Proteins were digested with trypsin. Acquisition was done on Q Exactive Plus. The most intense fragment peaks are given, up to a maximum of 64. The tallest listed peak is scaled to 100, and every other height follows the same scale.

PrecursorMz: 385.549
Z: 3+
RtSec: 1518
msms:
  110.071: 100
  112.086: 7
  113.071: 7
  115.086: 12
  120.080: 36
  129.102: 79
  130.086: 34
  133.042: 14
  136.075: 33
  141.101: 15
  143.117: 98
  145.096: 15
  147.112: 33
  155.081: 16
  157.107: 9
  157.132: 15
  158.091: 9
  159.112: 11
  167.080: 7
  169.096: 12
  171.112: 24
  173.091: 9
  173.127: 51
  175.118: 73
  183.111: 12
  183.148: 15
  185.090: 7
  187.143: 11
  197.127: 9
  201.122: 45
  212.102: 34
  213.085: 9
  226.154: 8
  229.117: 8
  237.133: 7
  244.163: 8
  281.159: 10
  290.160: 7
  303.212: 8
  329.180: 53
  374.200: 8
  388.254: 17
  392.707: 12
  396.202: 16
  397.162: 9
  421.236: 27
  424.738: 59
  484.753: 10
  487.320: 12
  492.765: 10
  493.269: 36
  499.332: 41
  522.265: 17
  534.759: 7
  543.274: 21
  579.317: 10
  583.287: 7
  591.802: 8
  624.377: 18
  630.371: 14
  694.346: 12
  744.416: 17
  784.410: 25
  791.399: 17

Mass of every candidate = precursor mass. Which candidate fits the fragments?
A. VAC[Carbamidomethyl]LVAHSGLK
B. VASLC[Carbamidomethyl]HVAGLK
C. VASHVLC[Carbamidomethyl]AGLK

VASLC[Carbamidomethyl]HVAGLK, candidate B. The b and y ions that match come to 4 for A, 10 for B and 5 for C.

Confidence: near certain, 99%
Interpreted peaks: immonium H (110.07), y1-H2O (129.10), y1-NH3 (130.09), immonium C(cam) (133.04), a2 (143.12), y1 (147.11), y3^2 (159.11), b2 (171.11), y5^2 (244.16), y4 (388.25), y7^2 (392.71), C[Carbamidomethyl]HV internal (397.16), y5 (487.32), y9^2 (492.77), y6 (624.38), y7 (784.41)